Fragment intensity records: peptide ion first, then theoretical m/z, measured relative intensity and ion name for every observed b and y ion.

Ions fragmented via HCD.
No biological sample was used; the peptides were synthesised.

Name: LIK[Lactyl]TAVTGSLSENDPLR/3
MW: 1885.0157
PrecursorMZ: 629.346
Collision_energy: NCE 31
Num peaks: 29
175.119 45 y1
227.175 18 b2
288.203 10 y2
300.192 4 b5^2
349.726 2 b6^2
372.188 6 y6^2
385.256 88 y3
400.250 8 b7^2
415.704 5 y7^2
427.292 19 b3
428.761 7 b8^2
472.246 14 y8^2
472.277 11 b9^2
500.283 8 y4
528.339 10 b4
599.376 17 b5
614.326 24 y5
698.445 17 b6
730.373 3 y14^2
743.368 39 y6
799.492 7 b7
830.400 100 y7
856.459 5 b16^2
856.514 1 b8
943.484 6 y8
943.546 6 b9
1030.516 10 y9
1087.538 6 y10
1188.585 1 y11

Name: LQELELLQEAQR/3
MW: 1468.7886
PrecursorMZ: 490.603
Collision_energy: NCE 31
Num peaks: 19
175.119 52 y1
187.611 1 y3^2
242.150 22 b2
303.178 12 y2
316.162 6 y5^2
371.193 27 b3
372.704 3 y6^2
374.215 30 y3
484.277 10 b4
503.257 70 y4
613.319 38 b5
631.316 100 y5
726.403 17 b6
744.400 17 y6
839.487 5 b7
857.484 1 y7
967.546 1 b8
986.527 6 y8
1099.611 1 y9

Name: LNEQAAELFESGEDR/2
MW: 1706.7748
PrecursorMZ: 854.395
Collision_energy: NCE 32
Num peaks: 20
175.119 74 y1
228.134 72 b2
290.146 21 y2
357.177 35 b3
420.180 3 y7^2
476.210 10 y4
485.235 12 b4
556.273 23 b5
563.242 65 y5
612.281 3 y11^2
692.285 32 y6
756.352 7 b7
839.353 67 y7
869.436 3 b8
952.437 89 y8
1081.480 26 y9
1152.517 69 y10
1223.554 100 y11
1351.612 11 y12
1480.655 8 y13

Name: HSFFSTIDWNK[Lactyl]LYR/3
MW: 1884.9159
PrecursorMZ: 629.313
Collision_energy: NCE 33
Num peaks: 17
113.053 8 b2^2
175.119 100 y1
225.098 37 b2
326.195 13 y4^2
338.182 49 y2
372.167 26 b3
451.266 59 y3
519.235 35 b4
606.267 17 b5
651.382 70 y4
707.315 25 b6
718.336 24 b11^2
765.425 89 y5
935.426 38 b8
951.505 64 y6
1066.532 93 y7
1179.616 17 y8

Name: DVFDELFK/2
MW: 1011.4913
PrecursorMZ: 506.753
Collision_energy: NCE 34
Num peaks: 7
147.113 31 y1
215.103 31 b2
294.181 67 y2
407.265 20 y3
536.308 30 y4
651.335 44 y5
798.403 100 y6